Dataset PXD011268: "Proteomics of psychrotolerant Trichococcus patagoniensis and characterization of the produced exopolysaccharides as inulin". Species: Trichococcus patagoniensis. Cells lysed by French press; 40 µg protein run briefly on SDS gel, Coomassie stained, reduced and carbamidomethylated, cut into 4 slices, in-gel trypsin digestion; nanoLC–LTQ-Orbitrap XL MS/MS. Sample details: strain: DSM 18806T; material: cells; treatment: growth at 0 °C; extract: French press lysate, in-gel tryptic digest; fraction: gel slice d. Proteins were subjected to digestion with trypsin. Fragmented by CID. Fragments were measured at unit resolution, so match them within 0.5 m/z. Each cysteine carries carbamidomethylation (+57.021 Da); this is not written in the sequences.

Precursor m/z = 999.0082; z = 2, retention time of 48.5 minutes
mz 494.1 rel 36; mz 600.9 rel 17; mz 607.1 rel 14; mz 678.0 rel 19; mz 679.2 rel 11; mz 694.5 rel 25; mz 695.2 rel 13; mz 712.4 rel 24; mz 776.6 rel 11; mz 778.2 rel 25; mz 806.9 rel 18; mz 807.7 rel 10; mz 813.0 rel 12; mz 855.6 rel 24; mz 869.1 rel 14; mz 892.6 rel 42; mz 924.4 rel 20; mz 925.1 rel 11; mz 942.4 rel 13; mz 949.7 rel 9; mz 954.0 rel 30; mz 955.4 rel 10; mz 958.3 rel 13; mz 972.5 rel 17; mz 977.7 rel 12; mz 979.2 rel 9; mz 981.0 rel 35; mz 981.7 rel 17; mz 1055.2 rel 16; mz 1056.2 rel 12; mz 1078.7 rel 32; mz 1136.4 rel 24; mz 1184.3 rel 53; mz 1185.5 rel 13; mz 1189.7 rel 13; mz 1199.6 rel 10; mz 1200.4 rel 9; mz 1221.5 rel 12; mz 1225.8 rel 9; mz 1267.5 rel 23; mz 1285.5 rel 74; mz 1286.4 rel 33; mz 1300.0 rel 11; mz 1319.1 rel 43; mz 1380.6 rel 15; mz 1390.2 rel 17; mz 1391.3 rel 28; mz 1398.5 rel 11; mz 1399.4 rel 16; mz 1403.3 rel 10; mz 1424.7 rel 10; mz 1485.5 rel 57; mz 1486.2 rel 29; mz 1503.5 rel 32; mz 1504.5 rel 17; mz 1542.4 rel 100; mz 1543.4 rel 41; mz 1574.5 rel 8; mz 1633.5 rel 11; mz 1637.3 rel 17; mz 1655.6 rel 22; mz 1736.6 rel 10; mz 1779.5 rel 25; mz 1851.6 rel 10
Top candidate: VNQIGSLTETFEAIEM[+15.9949]AK [secure]
Formula: C86H141N21O31S
Precursor error: +9.8 ppm
Matched intensity: 52%
Backbone bonds with an ion: 14 of 17
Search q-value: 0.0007
Protein's organism: Trichococcus patagoniensis
Order not shown by the fragments: V1-N2, E15-M16, A17-K18
Fragment ions: y4 494.1, y5 607.1, y6 678.0, b7-NH3 695.2, b7 712.4, y7 806.9, y16++ 892.6, b9-H2O 924.4, b9 942.4, y8 954.0, y9 1055.2, y9 iso1 1056.2, y10 1184.3, y11 1285.5, y11 iso1 1286.4, y12 1398.5, y13 1485.5, b14 1503.5, b14 iso1 1504.5, y14 1542.4, y14 iso1 1543.4, y15 1655.6, b16 1779.5